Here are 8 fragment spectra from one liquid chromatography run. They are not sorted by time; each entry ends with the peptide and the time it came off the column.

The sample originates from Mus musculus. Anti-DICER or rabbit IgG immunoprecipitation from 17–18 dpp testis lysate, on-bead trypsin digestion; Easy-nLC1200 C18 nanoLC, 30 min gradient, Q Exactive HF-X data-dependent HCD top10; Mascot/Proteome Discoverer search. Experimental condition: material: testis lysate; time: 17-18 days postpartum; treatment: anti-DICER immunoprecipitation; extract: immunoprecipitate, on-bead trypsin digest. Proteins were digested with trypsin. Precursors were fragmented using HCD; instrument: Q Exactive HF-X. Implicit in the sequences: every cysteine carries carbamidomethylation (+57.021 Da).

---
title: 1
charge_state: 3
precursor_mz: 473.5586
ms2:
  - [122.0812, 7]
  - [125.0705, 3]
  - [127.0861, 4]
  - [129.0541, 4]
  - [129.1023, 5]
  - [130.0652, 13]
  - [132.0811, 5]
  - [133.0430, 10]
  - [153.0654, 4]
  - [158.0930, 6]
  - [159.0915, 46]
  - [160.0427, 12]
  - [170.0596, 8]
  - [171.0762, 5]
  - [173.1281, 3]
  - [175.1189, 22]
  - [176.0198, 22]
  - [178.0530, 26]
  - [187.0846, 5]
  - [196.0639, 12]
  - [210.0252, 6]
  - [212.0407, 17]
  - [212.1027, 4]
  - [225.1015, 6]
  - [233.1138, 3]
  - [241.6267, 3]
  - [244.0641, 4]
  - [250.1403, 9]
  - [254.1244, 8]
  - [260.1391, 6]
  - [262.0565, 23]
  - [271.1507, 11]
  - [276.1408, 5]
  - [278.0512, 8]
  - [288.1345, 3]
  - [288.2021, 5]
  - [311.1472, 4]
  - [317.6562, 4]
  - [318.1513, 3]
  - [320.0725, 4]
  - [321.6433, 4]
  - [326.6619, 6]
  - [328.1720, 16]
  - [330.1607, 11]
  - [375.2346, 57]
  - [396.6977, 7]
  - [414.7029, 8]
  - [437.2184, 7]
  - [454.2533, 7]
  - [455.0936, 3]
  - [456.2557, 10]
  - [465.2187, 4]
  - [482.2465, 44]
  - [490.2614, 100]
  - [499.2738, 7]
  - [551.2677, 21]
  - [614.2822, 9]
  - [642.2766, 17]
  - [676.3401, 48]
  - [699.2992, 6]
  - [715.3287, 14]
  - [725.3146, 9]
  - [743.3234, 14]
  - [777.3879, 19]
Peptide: NRGPGCTWDSLR (very strong, 99%)
Fragment ions:
133.0430: immonium C(cam)
158.0930: y1-NH3
159.0915: immonium W
175.1189: y1
212.1027: internal GPG
233.1138: b5-NH3++
241.6267: b5++
254.1244: b2-NH3
260.1391: internal TW-CO
271.1507: b2
288.1345: internal TW
288.2021: y2
311.1472: b3-NH3
321.6433: b6++
328.1720: b3
330.1607: y5-NH3++
375.2346: y3
454.2533: a5
465.2187: b5-NH3
482.2465: b5
490.2614: y4
614.2822: a6
642.2766: b6
676.3401: y5
715.3287: a7
725.3146: b7-H2O
743.3234: b7
777.3879: y6
RT (min): 15.1

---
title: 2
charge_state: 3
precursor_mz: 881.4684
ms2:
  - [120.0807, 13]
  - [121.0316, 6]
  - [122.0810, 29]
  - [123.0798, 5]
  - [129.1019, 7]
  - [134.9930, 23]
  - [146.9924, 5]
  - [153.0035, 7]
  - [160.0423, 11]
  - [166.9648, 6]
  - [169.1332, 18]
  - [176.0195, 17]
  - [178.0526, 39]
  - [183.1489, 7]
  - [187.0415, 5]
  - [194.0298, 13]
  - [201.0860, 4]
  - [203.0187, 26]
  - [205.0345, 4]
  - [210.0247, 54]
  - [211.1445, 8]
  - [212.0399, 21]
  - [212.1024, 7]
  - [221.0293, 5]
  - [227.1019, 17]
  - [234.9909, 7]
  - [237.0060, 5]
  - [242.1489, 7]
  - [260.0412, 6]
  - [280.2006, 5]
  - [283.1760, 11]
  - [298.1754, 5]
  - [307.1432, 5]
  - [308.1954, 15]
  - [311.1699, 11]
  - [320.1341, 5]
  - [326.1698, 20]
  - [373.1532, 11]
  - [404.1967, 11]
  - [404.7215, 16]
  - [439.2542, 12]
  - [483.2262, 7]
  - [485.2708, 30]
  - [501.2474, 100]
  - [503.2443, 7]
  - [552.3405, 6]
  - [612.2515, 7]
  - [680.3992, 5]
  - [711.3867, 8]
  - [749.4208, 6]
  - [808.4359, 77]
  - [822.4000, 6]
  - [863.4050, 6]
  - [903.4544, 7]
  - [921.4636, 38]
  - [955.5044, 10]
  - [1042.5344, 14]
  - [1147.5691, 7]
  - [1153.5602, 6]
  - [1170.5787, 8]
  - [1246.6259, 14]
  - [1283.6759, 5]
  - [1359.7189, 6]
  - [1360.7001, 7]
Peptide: GGPVGDEPLVPEVILQSFPPLPPCK (very strong, 99%)
Fragment ions:
120.0807: immonium F
129.1019: y1-H2O
183.1489: internal PL-CO
211.1445: internal PL
212.1024: b3
227.1019: internal EP
242.1489: internal LQ
283.1760: a4
307.1432: y2
308.1954: internal PPL
311.1699: b4
326.1698: internal VPE
404.1967: y3
404.7215: y7++
439.2542: internal EPLV
501.2474: y4
552.3405: internal PEVIL
680.3992: internal PEVILQ
711.3867: y6
808.4359: y7
822.4000: b9
903.4544: b10-H2O
921.4636: b10
955.5044: y8
1042.5344: y9
1147.5691: b12
1153.5602: y10-NH3
1246.6259: b13
1283.6759: y11
1359.7189: b14
RT (min): 34.3

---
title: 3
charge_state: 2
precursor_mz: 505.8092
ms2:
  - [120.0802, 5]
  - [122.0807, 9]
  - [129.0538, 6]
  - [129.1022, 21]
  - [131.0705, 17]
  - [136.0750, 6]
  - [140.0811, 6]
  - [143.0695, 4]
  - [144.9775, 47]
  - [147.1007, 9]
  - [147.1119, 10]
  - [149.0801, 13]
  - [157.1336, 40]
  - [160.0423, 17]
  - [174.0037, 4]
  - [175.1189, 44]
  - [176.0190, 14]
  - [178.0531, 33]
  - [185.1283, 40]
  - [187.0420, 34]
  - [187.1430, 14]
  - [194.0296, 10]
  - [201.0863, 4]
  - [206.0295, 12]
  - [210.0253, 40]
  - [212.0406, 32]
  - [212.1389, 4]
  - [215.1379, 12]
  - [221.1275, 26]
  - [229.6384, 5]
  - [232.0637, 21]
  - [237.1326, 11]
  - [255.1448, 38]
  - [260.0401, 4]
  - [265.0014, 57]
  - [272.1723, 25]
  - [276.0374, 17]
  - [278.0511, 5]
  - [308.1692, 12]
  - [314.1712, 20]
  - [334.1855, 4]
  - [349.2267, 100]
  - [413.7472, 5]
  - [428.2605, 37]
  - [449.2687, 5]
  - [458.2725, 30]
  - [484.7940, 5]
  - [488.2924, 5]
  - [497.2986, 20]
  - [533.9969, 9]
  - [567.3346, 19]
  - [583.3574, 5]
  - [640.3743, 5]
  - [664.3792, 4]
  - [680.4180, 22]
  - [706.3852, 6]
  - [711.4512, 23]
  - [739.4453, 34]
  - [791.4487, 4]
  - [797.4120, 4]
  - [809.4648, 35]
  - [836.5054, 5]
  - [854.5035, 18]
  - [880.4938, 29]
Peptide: LAELRGVPR (very strong, 99%)
Fragment ions:
157.1336: a2
175.1189: y1
185.1283: b2
201.0863: internal AE
255.1448: y2-NH3
272.1723: y2
314.1712: b3
349.2267: y6++
413.7472: y7++
428.2605: y4
449.2687: y8++
497.2986: p-NH3++
567.3346: y5-NH3
583.3574: b5
640.3743: b6
680.4180: y6-NH3
711.4512: a7
739.4453: b7
809.4648: y7-NH3
836.5054: b8
880.4938: y8-NH3
RT (min): 12.8

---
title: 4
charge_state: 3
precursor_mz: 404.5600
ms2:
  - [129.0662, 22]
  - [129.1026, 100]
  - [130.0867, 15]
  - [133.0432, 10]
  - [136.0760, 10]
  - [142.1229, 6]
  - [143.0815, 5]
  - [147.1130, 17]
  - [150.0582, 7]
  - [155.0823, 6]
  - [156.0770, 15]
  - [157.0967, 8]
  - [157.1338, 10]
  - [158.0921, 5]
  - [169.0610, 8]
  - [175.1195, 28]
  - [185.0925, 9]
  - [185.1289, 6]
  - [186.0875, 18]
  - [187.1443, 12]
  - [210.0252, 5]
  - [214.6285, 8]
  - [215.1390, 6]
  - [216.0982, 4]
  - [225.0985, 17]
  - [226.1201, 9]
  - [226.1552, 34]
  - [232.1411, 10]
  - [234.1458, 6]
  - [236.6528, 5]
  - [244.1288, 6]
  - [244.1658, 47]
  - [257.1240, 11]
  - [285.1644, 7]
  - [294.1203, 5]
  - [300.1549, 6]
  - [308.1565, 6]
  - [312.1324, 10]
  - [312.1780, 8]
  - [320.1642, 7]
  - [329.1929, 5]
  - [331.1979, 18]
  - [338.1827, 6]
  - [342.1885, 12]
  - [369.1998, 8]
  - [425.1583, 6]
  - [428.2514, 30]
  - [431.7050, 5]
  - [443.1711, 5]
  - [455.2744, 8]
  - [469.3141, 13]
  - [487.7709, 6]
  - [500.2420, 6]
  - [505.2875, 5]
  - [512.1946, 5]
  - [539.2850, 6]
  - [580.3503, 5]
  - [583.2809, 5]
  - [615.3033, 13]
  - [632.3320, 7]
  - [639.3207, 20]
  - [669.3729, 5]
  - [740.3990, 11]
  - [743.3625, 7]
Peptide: GQRLCQPKPK (very strong, 99%)
Fragment ions:
129.1026: y1-H2O
130.0867: y1-NH3
133.0432: immonium C(cam)
147.1130: y1
158.0921: a2
169.0610: b2-NH3
186.0875: b2
226.1552: y2-H2O
244.1658: y2
308.1565: b5++
342.1885: b3
455.2744: b4
469.3141: y4
505.2875: y8-NH3++
580.3503: y5-NH3
615.3033: b5
743.3625: b6
RT (min): 6.2

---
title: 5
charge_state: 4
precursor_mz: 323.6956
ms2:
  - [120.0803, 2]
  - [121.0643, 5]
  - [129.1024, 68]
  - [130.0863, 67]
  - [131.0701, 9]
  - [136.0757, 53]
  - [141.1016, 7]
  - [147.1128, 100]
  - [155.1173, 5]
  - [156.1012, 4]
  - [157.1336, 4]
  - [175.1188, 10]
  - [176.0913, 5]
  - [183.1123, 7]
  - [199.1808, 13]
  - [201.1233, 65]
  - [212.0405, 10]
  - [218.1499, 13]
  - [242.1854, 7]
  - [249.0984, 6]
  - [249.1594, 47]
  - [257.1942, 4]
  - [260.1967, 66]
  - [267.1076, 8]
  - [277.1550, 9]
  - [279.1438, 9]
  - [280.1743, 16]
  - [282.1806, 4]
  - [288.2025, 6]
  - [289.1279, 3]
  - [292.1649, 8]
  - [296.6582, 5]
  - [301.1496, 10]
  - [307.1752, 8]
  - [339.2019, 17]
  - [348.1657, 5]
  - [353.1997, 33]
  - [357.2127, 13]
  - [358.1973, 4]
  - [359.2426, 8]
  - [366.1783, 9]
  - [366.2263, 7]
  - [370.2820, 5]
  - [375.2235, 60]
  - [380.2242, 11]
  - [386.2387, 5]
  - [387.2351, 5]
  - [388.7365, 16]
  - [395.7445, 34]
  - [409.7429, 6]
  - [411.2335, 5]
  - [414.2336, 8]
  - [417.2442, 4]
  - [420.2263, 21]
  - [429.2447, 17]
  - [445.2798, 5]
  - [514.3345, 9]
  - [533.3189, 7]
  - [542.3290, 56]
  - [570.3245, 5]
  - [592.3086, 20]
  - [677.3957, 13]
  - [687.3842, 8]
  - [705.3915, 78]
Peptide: IYKKGDIVDIK (very strong, 99%)
Fragment ions:
129.1024: y1-H2O
130.0863: y1-NH3
136.0757: immonium Y
147.1128: y1
242.1854: y2-H2O
249.1594: a2
260.1967: y2
277.1550: b2
292.1649: internal YK
301.1496: internal KGD
353.1997: b6++
357.2127: y3-H2O
358.1973: y3-NH3
375.2235: y3
387.2351: b3-H2O
409.7429: b7++
414.2336: internal KGDI
429.2447: internal KKGD
677.3957: a6
687.3842: b6-H2O
705.3915: b6
RT (min): 12.2

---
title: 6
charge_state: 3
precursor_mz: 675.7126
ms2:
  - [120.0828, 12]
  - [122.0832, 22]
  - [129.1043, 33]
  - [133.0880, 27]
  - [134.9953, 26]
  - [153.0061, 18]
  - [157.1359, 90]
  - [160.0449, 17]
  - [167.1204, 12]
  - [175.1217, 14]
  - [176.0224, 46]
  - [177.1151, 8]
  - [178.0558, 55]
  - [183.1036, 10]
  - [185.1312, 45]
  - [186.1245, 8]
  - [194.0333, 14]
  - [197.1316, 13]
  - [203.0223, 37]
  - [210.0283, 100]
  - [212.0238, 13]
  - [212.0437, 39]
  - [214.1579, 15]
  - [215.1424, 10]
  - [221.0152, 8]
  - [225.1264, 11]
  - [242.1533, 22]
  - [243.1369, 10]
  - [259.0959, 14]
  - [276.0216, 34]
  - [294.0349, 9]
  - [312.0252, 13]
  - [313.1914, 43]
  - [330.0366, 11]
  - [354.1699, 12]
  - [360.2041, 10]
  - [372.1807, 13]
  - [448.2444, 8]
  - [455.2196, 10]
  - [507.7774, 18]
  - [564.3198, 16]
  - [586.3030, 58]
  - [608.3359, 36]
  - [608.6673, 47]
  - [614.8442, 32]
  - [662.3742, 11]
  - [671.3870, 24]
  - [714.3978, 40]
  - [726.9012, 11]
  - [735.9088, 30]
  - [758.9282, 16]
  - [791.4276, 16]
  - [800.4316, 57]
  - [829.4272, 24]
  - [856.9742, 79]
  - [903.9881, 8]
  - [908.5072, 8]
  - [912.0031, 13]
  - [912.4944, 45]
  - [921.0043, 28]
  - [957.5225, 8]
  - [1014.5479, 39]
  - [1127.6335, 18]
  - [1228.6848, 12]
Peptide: ALQLEELTLGKDKPENAR (strong, 90%)
Fragment ions:
157.1359: a2
167.1204: b2-H2O
175.1217: y1
185.1312: b2
186.1245: internal GK
197.1316: internal LT-H2O
214.1579: internal LQ-CO
215.1424: internal LT
225.1264: internal LE-H2O
242.1533: internal LQ
243.1369: internal LE
259.0959: internal EE
313.1914: b3
354.1699: internal LEE-H2O
360.2041: y3
372.1807: internal LEE
507.7774: y9++
564.3198: y10++
586.3030: y5
614.8442: y11++
671.3870: y12++
714.3978: y6
726.9012: y13-H2O++
735.9088: y13++
791.4276: y14-H2O++
800.4316: y14++
829.4272: y7
856.9742: y15++
912.0031: y16-H2O++
912.4944: y16-NH3++
921.0043: y16++
957.5225: y8
1014.5479: y9
1127.6335: y10
1228.6848: y11
RT (min): 19.6

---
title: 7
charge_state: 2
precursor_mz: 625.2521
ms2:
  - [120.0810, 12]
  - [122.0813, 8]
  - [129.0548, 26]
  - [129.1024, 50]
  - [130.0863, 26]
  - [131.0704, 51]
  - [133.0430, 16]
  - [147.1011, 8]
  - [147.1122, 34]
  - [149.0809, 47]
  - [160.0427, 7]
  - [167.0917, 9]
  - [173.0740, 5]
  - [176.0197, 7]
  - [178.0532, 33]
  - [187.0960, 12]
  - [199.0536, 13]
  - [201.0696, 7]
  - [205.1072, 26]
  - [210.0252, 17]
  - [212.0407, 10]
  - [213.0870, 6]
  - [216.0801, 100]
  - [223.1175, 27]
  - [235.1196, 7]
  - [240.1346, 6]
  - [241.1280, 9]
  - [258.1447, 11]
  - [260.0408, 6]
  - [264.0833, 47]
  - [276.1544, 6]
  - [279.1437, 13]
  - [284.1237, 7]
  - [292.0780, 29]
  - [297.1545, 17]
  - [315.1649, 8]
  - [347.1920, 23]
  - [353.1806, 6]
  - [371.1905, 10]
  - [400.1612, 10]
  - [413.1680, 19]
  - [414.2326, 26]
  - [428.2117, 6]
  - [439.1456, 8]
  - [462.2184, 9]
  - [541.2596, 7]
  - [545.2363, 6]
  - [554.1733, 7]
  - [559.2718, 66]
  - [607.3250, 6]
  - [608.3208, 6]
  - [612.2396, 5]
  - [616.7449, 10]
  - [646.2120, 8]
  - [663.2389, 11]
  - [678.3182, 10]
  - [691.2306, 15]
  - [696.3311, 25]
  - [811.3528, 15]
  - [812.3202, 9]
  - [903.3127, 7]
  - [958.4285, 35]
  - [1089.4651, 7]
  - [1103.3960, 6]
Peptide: CMFDHPDAEK (very strong, 99%)
Fragment ions:
120.0810: immonium F
129.1024: y1-H2O
130.0863: y1-NH3
133.0430: a1
147.1122: y1
258.1447: y2-H2O
264.0833: a2
276.1544: y2
284.1237: internal PDA
292.0780: b2
347.1920: y3
400.1612: internal FDH
413.1680: internal PDAE
439.1456: b3
462.2184: y4
541.2596: y5-H2O
545.2363: y9++
554.1733: b4
559.2718: y5
663.2389: a5
678.3182: y6-H2O
691.2306: b5
696.3311: y6
811.3528: y7
903.3127: b7
958.4285: y8
1089.4651: y9
1103.3960: b9
RT (min): 11.5

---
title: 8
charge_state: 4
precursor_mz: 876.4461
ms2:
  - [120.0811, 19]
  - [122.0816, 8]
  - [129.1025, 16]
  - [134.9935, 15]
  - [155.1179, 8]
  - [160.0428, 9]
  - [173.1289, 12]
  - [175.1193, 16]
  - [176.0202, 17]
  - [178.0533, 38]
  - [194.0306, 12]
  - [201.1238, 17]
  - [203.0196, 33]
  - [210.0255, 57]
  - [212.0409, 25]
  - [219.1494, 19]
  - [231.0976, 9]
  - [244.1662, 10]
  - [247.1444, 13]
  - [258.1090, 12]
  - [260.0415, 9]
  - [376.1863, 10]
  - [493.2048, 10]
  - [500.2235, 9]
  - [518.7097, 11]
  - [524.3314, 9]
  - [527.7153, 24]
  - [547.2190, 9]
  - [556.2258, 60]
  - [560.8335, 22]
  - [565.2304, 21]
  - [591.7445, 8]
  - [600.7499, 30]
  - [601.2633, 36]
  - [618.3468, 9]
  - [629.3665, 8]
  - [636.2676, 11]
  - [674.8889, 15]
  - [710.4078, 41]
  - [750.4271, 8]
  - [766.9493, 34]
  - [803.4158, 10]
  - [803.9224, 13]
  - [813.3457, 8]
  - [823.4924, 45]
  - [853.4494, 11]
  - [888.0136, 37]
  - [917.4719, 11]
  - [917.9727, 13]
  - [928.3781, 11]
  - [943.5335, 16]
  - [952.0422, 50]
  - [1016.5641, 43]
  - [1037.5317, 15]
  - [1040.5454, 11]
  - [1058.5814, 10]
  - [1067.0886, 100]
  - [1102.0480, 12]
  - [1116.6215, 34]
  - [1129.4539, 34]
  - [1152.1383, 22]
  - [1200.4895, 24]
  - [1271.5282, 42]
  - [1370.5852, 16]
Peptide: [Gln->pyro-Glu]-QGPPHTPDDGSGAAVTEQELLALDTIRPEHVLR (very strong, 99%)
Fragment ions:
173.1289: internal VT-CO
175.1193: y1
201.1238: internal VT
231.0976: internal TE
258.1090: internal EQ
493.2048: b10++
500.2235: b5
524.3314: y4
527.7153: b11-H2O++
556.2258: b12-H2O++
560.8335: y9++
565.2304: b12++
591.7445: b13-H2O++
600.7499: b13++
618.3468: y10++
636.2676: b14++
674.8889: y11++
710.4078: y12++
750.4271: y6
766.9493: y13++
813.3457: b8
823.4924: y14++
888.0136: y15++
928.3781: b9
943.5335: y16-NH3++
952.0422: y16++
1016.5641: y17++
1058.5814: y18-NH3++
1067.0886: y18++
1116.6215: y19++
1129.4539: b12
1152.1383: y20++
1200.4895: b13
1271.5282: b14
RT (min): 26.1